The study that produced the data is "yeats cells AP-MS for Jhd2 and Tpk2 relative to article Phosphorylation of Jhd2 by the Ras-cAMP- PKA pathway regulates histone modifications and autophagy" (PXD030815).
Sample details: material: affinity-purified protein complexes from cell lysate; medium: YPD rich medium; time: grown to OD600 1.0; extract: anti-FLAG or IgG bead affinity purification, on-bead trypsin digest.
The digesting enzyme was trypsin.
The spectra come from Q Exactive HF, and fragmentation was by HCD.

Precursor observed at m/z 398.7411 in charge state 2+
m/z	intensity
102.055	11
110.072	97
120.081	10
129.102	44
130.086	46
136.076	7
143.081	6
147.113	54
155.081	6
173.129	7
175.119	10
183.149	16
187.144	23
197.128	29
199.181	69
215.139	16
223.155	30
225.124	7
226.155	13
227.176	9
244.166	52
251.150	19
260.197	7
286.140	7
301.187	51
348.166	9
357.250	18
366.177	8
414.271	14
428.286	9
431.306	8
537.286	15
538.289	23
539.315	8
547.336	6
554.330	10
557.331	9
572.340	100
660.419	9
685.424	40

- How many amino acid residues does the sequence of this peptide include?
  7 residues.

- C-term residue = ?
  Lysine, i.e. K.

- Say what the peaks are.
  y1 +K = 147.113, y2 +L = 260.197, b2 +HI = 251.150, b5 +TQG = 537.286, y1-H2O = 129.102, y1-NH3 = 130.086, a2 = 223.155, immonium H = 110.072

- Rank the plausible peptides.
  HITQGLK, probability 0.90

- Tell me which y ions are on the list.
  y1 and y2.

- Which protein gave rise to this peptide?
  Inhibitory regulator protein IRA2 (IRA2, P19158), residues 649 to 655.

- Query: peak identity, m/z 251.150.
  That's b2 at m/z 251.150, in other words the first 2 residues (HI), charge 1+.

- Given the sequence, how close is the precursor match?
  That is an error of +9.2 ppm, since the calculated m/z is 398.7374.